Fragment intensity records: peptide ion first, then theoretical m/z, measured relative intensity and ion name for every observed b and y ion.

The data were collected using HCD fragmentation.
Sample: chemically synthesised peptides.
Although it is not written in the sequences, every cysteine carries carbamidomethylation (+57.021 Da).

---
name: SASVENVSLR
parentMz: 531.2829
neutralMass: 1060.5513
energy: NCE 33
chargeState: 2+
masses: [159.076,175.119,246.108,288.203,375.235,408.732,474.303,588.346,687.331,717.389,816.457,903.489,974.527]
heights: [280,140,170,40,240,20,110,380,20,999,290,599,20]
ion: ["b2+","y1+","b3+","y2+","y3+","y7++","y4+","y5+","b7+","y6+","y7+","y8+","y9+"]

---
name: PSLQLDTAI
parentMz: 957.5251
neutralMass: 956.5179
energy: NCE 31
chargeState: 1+
masses: [185.092,298.176,426.235,539.319,654.346,755.393,826.430]
heights: [200,270,999,340,490,140,120]
ion: ["b2+","b3+","b4+","b5+","b6+","b7+","b8+"]

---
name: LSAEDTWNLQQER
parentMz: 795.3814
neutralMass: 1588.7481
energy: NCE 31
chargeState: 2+
masses: [175.119,201.123,272.160,304.162,401.203,432.220,516.230,560.279,617.278,673.363,787.406,803.357,917.400,973.485,1030.484,1074.533,1189.560,1318.602,1389.639,1476.671]
heights: [210,200,50,190,80,330,60,569,50,460,999,20,30,889,40,649,719,350,260,140]
ion: ["y1+","b2+","b3+","y2+","b4+","y3+","b5+","y4+","b6+","y5+","y6+","b7+","b8+","y7+","b9+","y8+","y9+","y10+","y11+","y12+"]

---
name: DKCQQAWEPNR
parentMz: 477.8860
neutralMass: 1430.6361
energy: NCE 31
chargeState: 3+
masses: [175.119,193.611,244.129,266.613,289.162,330.642,351.172,366.161,386.215,404.160,459.200,515.257,532.218,658.812,660.277,701.337,731.314,772.374,917.393]
heights: [140,80,30,60,40,50,10,20,999,40,10,360,80,30,60,539,110,140,30]
ion: ["y1+","y3++","b2+","b4++","y2+","b5++","y5++","b6++","y3+","b3+","b7++","y4+","b4+","y10++","b5+","y5+","b6+","y6+","b7+"]

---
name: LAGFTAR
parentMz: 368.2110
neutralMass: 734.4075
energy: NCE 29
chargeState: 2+
masses: [175.119,185.128,242.150,246.156,247.640,347.204,494.272,551.294,622.331]
heights: [130,190,30,40,10,100,70,999,729]
ion: ["y1+","b2+","b3+","y2+","y4++","y3+","y4+","y5+","y6+"]

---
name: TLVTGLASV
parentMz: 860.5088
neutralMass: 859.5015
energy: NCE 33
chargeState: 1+
masses: [118.086,205.118,215.139,276.155,314.207,389.239,415.255,446.261,472.277,547.309,585.361,646.377,656.398,743.430]
heights: [20,200,999,150,390,30,140,30,340,90,200,10,90,20]
ion: ["y1+","y2+","b2+","y3+","b3+","y4+","b4+","y5+","b5+","y6+","b6+","y7+","b7+","b8+"]

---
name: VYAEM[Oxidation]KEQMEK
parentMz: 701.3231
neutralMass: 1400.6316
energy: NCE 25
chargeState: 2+
masses: [147.113,263.139,276.155,334.176,407.196,463.219,470.217,534.739,535.254,563.749,570.257,610.254,628.270,651.789,664.297,792.392,867.392,939.427,995.450,1068.470,1126.491,1139.507,1255.533,1302.570]
heights: [240,450,140,190,130,110,70,80,190,20,999,80,30,709,160,150,70,240,100,230,70,519,190,30]
ion: ["y1+","b2+","y2+","b3+","y3+","b4+","y7++","y8++","y4+","b9++","y9++","b5+","b10++","y10++","y5+","y6+","b7+","y7+","b8+","y8+","b9+","y9+","b10+","y10+"]

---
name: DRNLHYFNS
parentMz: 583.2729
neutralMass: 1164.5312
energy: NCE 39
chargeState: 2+
masses: [106.050,220.093,272.135,318.664,367.161,400.196,473.730,499.262,530.752,636.321,799.385,946.453]
heights: [70,90,80,909,20,230,50,579,20,999,100,20]
ion: ["y1+","y2+","b2+","b5++","y3+","b6++","b7++","b4+","b8++","b5+","b6+","b7+"]

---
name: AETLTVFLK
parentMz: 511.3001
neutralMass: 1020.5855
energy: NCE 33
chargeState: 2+
masses: [147.113,201.087,260.197,302.135,360.736,407.265,411.260,506.334,607.381,720.465,821.513,950.556]
heights: [340,779,260,200,20,509,20,240,829,370,999,40]
ion: ["y1+","b2+","y2+","b3+","y6++","y3+","y7++","y4+","y5+","y6+","y7+","y8+"]

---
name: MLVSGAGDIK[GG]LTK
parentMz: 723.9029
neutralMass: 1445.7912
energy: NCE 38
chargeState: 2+
masses: [147.113,245.132,248.160,344.200,361.245,431.232,480.280,552.306,603.382,716.466,831.493,888.515,959.552,1016.573,1103.605,1202.674]
heights: [90,999,100,90,130,30,20,20,340,190,70,220,110,220,450,160]
ion: ["y1+","b2+","y2+","b3+","y3+","b4+","y8++","y10++","y4+","y5+","y6+","y7+","y8+","y9+","y10+","y11+"]

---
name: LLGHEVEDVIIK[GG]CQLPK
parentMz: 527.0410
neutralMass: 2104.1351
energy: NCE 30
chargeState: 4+
masses: [147.113,227.175,244.166,275.653,323.173,357.250,389.708,421.256,444.242,447.222,485.308,496.756,500.784,550.298,557.326,606.860,607.989,626.996,645.339,649.367,664.374,664.691,778.409,887.477,893.436,992.505,1000.561,1105.589,1113.645,1218.673]
heights: [170,150,999,20,30,150,20,30,210,220,80,120,500,100,230,30,60,260,669,140,60,180,90,669,430,569,480,140,70,30]
ion: ["y1+","b2+","y2+","b5++","y5++","y3+","b7++","b4+","y6++","b8++","y4+","b9++","y7++","b5+","y8++","y9++","y14+++","y15+++","y5+","b6+","y10++","y16+++","b7+","y6+","b8+","b9+","y7+","b10+","y8+","b11+"]

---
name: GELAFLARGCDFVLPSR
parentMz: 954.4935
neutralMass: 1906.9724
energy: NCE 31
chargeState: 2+
masses: [175.119,187.071,300.155,359.204,371.193,472.288,518.261,571.356,718.425,833.452,858.483,861.461,925.983,1050.504,1190.562,1337.631,1436.699,1549.783]
heights: [210,50,160,330,80,120,30,30,999,40,90,450,30,260,749,80,30,140]
ion: ["y1+","b2+","b3+","y3+","b4+","y4+","b5+","y5+","y6+","y7+","b8+","y15++","y16++","y9+","b11+","b12+","b13+","b14+"]

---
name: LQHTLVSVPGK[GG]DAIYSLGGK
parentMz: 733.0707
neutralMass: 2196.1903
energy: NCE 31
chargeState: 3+
masses: [147.113,204.134,242.150,261.156,374.240,379.209,390.224,461.272,480.257,593.341,611.825,624.335,660.351,692.409,695.378,709.886,737.419,779.441,802.936,808.456,878.509,923.483,978.531,1165.621,1222.643,1319.695]
heights: [40,40,40,110,40,60,10,90,40,70,20,150,999,120,50,30,60,100,10,120,90,200,60,20,60,160]
ion: ["y1+","y2+","b2+","y3+","y4+","b3+","b7++","y5+","b4+","b5+","y11++","y6+","y12++","b6+","b12++","y13++","y7+","b7+","y15++","y8+","b8+","y9+","y18++","y10+","y11+","y12+"]